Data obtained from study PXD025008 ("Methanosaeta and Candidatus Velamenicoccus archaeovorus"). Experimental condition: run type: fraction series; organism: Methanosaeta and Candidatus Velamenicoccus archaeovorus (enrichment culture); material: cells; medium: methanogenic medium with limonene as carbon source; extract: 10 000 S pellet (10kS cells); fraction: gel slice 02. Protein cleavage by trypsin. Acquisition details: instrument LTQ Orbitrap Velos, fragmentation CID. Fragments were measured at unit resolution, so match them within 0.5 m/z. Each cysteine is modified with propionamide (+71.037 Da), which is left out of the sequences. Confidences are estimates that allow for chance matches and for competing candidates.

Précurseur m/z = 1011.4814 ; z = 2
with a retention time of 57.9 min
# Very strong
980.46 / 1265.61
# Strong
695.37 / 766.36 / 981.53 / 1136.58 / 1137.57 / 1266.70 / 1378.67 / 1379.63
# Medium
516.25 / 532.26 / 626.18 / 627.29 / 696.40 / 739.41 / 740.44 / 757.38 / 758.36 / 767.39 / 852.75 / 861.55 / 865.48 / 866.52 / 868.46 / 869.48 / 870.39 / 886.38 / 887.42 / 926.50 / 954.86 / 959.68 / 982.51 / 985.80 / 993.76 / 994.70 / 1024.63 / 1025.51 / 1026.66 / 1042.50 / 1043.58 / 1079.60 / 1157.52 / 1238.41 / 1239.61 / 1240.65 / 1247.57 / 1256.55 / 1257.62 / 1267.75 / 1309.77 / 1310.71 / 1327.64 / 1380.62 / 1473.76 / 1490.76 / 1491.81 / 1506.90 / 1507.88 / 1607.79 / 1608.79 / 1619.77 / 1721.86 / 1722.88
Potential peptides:
* NWNTQIEGVDVAYEEVR (99%)
Modified residues: none
Molecular formula: C88H132N24O31
Calculated monoisotopic mass: 2020.9490 Da
Precursor mass error: -0.4 ppm
Explained intensity: 88%
Bonds covered: 13 of 16
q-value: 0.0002
Measured neutral mass: 2020.948 Da
Stretches of unproven order: N1-W2, E15-R17
Fragment annotation:
mz,ion
980.46,y8
1265.61,y11
766.36,y6
1136.58,y10
1266.70,y11+i
1137.57,y10+i
981.53,y8+i
695.37,y5
1378.67,y12
1379.63,y12+i
1042.50,b9
757.38,b6
740.44,b6-NH3
767.39,y6+i
1025.51,b9-NH3
865.48,y7
869.48,b7-NH3
1239.61,b11-NH3
1256.55,b11
1079.60,y9
1043.58,b9+i
532.26,y4
1327.64,b12
696.40,y5+i
1721.86,y15
1607.79,y14
1490.76,b13
886.38,b7
739.41,b6-H2O
1257.62,b11+i
1506.90,y13
1608.79,y14+i
868.46,b7-H2O
1157.52,b10
866.52,y7+i
1247.57,y11-H2O
1310.71,b12-NH3
1507.88,y13+i
870.39,b7-NH3+i
1619.77,b14
516.25,b4
1309.77,b12-H2O
758.36,b6+i
626.18,b5-H2O
1722.88,y15+i
1473.76,b13-NH3
887.42,b7+i
1491.81,b13+i
1026.66,b9-NH3+i
1240.65,b11-NH3+i
926.50,b8-NH3
861.55,y15^2